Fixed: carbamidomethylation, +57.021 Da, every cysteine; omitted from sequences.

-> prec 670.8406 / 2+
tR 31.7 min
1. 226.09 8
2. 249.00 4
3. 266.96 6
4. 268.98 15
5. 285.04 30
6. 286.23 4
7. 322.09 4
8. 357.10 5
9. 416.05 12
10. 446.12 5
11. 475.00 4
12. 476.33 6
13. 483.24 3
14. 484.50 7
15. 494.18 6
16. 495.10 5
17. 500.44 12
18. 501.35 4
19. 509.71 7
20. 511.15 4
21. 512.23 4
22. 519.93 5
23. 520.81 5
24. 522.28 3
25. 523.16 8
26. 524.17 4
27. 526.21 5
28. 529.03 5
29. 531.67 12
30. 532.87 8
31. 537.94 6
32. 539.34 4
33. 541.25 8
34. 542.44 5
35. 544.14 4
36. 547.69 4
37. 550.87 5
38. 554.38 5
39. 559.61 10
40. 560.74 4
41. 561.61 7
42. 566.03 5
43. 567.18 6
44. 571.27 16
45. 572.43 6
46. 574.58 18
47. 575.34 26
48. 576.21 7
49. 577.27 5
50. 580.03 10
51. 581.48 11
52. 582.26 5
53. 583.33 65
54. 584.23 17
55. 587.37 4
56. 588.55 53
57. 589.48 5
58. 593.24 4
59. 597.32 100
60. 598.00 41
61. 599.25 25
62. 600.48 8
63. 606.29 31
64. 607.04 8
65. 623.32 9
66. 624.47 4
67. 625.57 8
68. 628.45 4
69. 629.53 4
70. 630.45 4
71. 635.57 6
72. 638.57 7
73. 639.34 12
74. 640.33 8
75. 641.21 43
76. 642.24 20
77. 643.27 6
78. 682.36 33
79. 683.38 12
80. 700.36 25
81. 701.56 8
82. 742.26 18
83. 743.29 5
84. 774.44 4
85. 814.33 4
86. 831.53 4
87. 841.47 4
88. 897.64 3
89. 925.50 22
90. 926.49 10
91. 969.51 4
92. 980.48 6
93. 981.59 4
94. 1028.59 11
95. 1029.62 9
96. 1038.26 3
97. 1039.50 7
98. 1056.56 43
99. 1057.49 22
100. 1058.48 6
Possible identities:
1) RQSKVTPQMHE	99%
Matched intensity: 35% | Backbone bonds with an ion: 7 of 10 | Protein: Probable 5-methyltetrahydropteroyltriglutamate--homocysteine methyltransferase (met26, Q9UT19) | Protein positions: 406-416 | Taxon: Schizosaccharomyces pombe | Order taken from the database: R1-S3, K4-V5
Fragment assignments:
y2	285.04
y3	416.05
y4	544.14
y5	641.21
y6	742.26
y8	969.51
b6	700.36
b8	925.50
b10++	597.32
b4-NH3	483.24
b6-H2O	682.36
a5	571.27
y9 or b9	1056.56
y5 M+1	642.24
b6-H2O M+1	683.38
b6 M+1	701.56
y6 M+1	743.29
b8 M+1	926.49

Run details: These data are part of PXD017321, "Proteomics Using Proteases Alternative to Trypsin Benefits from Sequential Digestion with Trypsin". This one is from Schizosaccharomyces pombe OY26. Acquisition: CID on LTQ Orbitrap Elite. The fragment scans are low resolution (about ±0.5 m/z).